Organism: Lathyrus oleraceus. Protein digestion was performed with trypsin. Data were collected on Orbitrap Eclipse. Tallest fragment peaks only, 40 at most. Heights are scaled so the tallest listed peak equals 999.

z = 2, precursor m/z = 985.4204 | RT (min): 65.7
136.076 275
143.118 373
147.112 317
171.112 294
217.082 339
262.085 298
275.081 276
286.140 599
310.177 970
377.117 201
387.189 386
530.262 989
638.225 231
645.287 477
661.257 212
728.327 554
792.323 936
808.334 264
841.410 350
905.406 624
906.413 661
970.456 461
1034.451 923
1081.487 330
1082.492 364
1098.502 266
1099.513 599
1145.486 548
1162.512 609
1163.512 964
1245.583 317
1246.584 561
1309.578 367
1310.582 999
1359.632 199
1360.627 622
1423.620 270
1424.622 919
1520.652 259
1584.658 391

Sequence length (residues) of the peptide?
16 residues.

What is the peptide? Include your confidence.
VADTC[+57.0215]NFQEIM[+15.9949]DGYYK
Estimated confidence: very high, 99%
Could also be: none

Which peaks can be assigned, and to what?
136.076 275 immonium Y
143.118 373 a2
147.112 317 y1
171.112 294 b2
217.082 339 int(DT)
262.085 298 int(TC[+57.0215])
275.081 276 int(C[+57.0215]N)
286.140 599 b3
310.177 970 y2
377.117 201 n/a
387.189 386 b4
530.262 989 y4
638.225 231 n/a
645.287 477 y5
661.257 212 b6
728.327 554 y6-CH4SO
792.323 936 y6
808.334 264 b7
841.410 350 y7-CH4SO
905.406 624 y7
906.413 661 y7 isotope
970.456 461 y8-CH4SO
1034.451 923 y8
1081.487 330 n/a
1082.492 364 n/a
1098.502 266 n/a
1099.513 599 n/a
1145.486 548 y9-NH3
1162.512 609 y9
1163.512 964 n/a
1245.583 317 y10-CH4SO
1246.584 561 n/a
1309.578 367 y10
1310.582 999 n/a
1359.632 199 y11-CH4SO
1360.627 622 n/a
1423.620 270 y11
1424.622 919 n/a
1520.652 259 n/a
1584.658 391 n/a

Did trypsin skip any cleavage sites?
No site was missed.

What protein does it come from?
GST C-terminal domain-containing protein (KIW84_061748, A0A9D4W6N9, Pisum sativum), residues 355 to 370.